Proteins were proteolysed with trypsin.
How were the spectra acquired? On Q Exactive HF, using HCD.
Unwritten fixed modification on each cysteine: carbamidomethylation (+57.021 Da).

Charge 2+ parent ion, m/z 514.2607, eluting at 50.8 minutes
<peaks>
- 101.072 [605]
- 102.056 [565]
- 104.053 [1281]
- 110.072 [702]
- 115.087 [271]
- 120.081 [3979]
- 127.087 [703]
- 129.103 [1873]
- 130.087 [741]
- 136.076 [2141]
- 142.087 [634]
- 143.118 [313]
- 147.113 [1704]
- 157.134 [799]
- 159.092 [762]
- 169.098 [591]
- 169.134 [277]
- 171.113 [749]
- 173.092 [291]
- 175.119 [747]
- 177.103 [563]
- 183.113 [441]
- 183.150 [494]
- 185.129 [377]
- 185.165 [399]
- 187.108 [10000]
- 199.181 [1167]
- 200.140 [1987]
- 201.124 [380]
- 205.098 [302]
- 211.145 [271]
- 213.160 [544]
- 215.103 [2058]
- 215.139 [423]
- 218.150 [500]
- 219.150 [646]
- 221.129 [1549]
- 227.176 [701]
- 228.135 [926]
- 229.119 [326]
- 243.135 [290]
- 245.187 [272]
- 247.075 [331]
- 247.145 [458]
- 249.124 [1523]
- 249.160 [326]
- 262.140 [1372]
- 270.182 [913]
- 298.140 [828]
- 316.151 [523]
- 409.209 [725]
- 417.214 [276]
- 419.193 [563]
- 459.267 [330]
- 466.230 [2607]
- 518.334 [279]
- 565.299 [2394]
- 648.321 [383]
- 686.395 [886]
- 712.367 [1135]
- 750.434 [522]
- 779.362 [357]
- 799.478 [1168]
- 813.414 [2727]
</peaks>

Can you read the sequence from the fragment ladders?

The precursor, m/z 514.2607 with charge state 2+, has neutral mass 1026.507 Da.

The y series is read from the C-terminus and starts from water plus a proton (19.018):
y1 147.113: +128.095 = K
y2 262.140: +115.027 = D
y3 409.209: +147.069 = F
y4 466.230: +57.021 = G
y5 565.299: +99.069 = V
y6 712.367: +147.068 = F
y7 813.414: +101.047 = T
Intact peptide (MH+) less the final y ion: 214.10 = possibly D + V (order not shown)

The b series is read from the N-terminus and starts from a proton (1.007):
b2 215.103: +214.096 = possibly D + V (order not shown)
b3 316.151: +101.048 = T

That gives (214.096 Da)TFVGFDK; these steps do not settle the rest.

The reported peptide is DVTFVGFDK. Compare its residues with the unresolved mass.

Gap 214.096 -> DV (214.095)
The whole peptide comes to 1026.502 Da, against 1026.507 measured.

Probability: 99%
Fragment annotation: 187.108 is a2+; 120.081 is immonium F; 813.414 is y7+; 466.230 is y4+; 565.299 is y5+; 215.103 is b2+; 129.103 is y1-H2O+; 147.113 is y1+; 221.129 is internal-TF-CO; 249.124 is internal-TF; 262.140 is y2+; 712.367 is y6+; 298.140 is b3-H2O+; 130.087 is y1-NH3+; 409.209 is y3+; 219.150 is internal-FV-CO; 419.193 is internal-VGFD; 177.103 is internal-GF-CO; 316.151 is b3+; 247.145 is internal-FV; 183.113 is internal-VT-H2O; 201.124 is internal-VT; 205.098 is internal-GF